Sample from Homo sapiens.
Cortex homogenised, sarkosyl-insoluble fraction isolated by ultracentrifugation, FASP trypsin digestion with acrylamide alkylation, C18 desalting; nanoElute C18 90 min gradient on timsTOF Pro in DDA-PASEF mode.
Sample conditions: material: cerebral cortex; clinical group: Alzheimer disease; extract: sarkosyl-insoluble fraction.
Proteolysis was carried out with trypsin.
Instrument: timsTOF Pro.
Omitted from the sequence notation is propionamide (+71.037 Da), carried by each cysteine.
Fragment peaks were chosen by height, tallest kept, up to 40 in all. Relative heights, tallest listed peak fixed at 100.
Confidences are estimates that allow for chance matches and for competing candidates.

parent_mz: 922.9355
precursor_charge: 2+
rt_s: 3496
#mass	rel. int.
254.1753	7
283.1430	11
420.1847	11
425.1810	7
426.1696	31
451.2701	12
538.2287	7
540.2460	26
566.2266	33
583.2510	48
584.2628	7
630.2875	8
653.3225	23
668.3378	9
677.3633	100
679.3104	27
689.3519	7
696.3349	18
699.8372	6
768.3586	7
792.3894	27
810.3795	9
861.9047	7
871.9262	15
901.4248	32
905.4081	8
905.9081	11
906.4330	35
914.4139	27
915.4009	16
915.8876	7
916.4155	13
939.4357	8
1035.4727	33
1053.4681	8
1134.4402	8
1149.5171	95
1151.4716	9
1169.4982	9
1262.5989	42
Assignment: YFDR[Deamidated]INENDPEYIR
Probability correct: 0.90
Modified residues: citrullination on R4
Matched intensity: 70%
Cleavages seen: 8 of 13
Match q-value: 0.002
Organism: Homo sapiens
Measured neutral mass: 1843.856 Da
Order not shown by the fragments: Y1-D3, P10-E11, Y12-R14
Peak identities: 283.1430 is a2 | 426.1696 is b3 | 451.2701 is y3 | 566.2266 is b4-NH3 | 583.2510 is b4 | 668.3378 is a5 | 677.3633 is y5 | 679.3104 is b5-NH3 | 696.3349 is b5 | 792.3894 is y6 | 810.3795 is b6 | 906.4330 is y7 | 914.4139 is parent-NH3 2+ | 1035.4727 is y8 | 1053.4681 is b8 | 1149.5171 is y9 | 1151.4716 is b9-NH3 | 1262.5989 is y10